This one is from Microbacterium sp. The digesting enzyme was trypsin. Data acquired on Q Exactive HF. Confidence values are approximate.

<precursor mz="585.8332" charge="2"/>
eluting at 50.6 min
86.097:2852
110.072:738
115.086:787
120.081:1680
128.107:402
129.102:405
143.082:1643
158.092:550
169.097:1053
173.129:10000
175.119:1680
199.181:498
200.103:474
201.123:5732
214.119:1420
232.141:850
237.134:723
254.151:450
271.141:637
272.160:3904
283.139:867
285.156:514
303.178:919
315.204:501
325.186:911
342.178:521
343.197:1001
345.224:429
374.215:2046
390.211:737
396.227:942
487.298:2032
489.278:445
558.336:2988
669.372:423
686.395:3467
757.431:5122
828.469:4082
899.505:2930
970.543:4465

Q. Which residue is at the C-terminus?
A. R = arginine.

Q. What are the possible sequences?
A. SIAAAAQAIAAGR
Reliability: 0.99

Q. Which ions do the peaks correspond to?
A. 86.10 imm(L/I); 115.09 int AA-CO; 143.08 int AA; 158.09 y1-NH3; 173.13 a2; 175.12 y1; 200.10 int AQ; 201.12 b2; 214.12 int AAA; 232.14 y2; 254.15 b3-H2O; 271.14 int AAQ; 272.16 b3; 285.16 int AAAA; 303.18 y3; 315.20 a4; 325.19 b4-H2O; 342.18 int AAAQ; 343.20 b4; 374.22 y4; 396.23 b5-H2O; 487.30 y5; 558.34 y6; 669.37 y7-NH3; 686.40 y7; 757.43 y8; 828.47 y9; 899.51 y10; 970.54 y11

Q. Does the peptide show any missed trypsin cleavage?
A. Missed cleavages: none.

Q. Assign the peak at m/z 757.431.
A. The ion y8 accounts for m/z 757.431: the last 8 residues (AQAIAAGR), charge 1+.

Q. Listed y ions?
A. y1, y2, y3, y4, y5, y6, y7, y8, y9, y10 and y11.

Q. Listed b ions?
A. b2, b3 and b4.